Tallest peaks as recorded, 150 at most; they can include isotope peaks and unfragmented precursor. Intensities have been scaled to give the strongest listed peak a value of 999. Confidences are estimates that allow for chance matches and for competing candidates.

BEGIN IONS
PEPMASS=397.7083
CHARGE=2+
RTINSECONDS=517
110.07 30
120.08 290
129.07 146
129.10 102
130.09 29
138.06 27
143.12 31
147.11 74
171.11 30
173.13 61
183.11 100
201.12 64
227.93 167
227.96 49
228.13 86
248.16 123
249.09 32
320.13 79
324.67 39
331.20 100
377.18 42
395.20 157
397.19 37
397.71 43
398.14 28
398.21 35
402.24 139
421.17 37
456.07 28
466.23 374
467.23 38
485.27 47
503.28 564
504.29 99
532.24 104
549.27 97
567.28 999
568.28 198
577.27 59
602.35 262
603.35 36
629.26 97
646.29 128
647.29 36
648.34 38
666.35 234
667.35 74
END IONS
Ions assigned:
147.11: y1 +K
248.16: y2 +T
395.20: y3 +M(ox)
466.23: y4 +A
567.28: y5 +T
666.35: y6 +V
129.07: b2 +GA
228.13: b3 +V
129.10: y1-H2O
130.09: y1-NH3
331.20: y3-CH4SO
377.18: y3-H2O
402.24: y4-CH4SO
503.28: y5-CH4SO
549.27: y5-H2O
602.35: y6-CH4SO
648.34: y6-H2O
324.67: y6-H2O++
397.71: p++
143.12: internal AV-CO
171.11: internal AV
173.13: internal VT-CO
183.11: internal VT-H2O
201.12: internal VT
249.09: internal M(ox)T
320.13: internal TAM(ox)
398.21: p++ isotope
467.23: y4 isotope
504.29: y5-CH4SO isotope
568.28: y5 isotope
603.35: y6-CH4SO isotope
667.35: y6 isotope
Best hit: GAVTAM(ox)TK (99%)
Monoisotopic mass: 793.4004 Da
Precursor mass error: +2.1 ppm
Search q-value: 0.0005
Observed mass: 793.402 Da
Order taken from the database: G1-A2

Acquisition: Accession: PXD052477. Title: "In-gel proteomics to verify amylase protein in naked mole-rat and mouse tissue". Species in the dataset: Mus musculus and Heterocephalus glaber. Sample details: extract: in-gel tryptic digest. The peptides result from digestion with trypsin. Instrument used: Orbitrap Exploris 480. Fragmentation used: HCD.